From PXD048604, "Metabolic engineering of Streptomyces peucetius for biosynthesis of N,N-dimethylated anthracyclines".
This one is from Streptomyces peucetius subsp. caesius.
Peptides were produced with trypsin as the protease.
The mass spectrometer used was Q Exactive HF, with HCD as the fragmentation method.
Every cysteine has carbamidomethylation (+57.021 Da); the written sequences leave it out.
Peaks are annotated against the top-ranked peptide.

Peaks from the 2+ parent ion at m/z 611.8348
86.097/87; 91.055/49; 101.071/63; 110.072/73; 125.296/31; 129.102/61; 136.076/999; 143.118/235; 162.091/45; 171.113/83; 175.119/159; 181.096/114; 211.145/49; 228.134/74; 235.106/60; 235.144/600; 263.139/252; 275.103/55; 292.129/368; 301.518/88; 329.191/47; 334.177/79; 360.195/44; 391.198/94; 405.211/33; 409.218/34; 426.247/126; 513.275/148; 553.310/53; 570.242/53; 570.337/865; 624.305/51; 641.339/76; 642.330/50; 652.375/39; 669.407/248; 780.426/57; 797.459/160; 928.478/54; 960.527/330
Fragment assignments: y1 +R at 175.119, y3 +AN at 360.195, y5 +PL at 570.337, y6 +V at 669.407, y7 +Q at 797.459, y8 +Y at 960.527, b2 +YV at 263.139, y5-NH3 at 553.310, y6-NH3 at 652.375, y7-NH3 at 780.426, a2 at 235.144, int PL at 211.145, int QV at 228.134, int YQ at 292.129, int VYQ at 391.198, Imm-L/I at 86.097, Imm-Q at 101.071, Imm-Y at 136.076
Possible identities: {"YVYQVPLANR": 0.99}
Modified residues: none
Monoisotopic mass: 1221.6506 Da
Share of listed intensity explained: 73%
Cleavages seen: 6 of 9
Neutral mass: 1221.655 Da
Order not shown by the fragments: Y1-V2, P6-L7, A8-N9